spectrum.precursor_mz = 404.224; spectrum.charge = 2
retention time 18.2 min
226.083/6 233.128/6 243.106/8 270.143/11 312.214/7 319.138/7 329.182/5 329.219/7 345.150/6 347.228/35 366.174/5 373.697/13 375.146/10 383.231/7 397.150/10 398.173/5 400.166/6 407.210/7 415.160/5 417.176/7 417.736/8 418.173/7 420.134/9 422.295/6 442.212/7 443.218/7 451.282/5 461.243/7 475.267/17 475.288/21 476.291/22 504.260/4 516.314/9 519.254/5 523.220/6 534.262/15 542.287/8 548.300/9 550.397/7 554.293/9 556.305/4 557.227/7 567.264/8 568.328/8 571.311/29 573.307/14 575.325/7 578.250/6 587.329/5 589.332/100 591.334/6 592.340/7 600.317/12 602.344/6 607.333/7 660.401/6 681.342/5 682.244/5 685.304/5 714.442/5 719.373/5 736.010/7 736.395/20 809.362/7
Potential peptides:
1. AFNGALSK, 0.95
Backbone bonds with an ion: 4 of 7
Fragment assignments:
243.11,int(NGA)
319.14,int(FNG)
329.18,int(GALS)
329.22,y3-H2O
347.23,y3
475.29,y5
571.31,y6-H2O
589.33,y6
719.37,y7-NH3
736.40,y7

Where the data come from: Species of origin: Flavobacterium johnsoniae. The sample: medium: CYE medium. Digested with trypsin. The measurements were made on timsTOF Pro.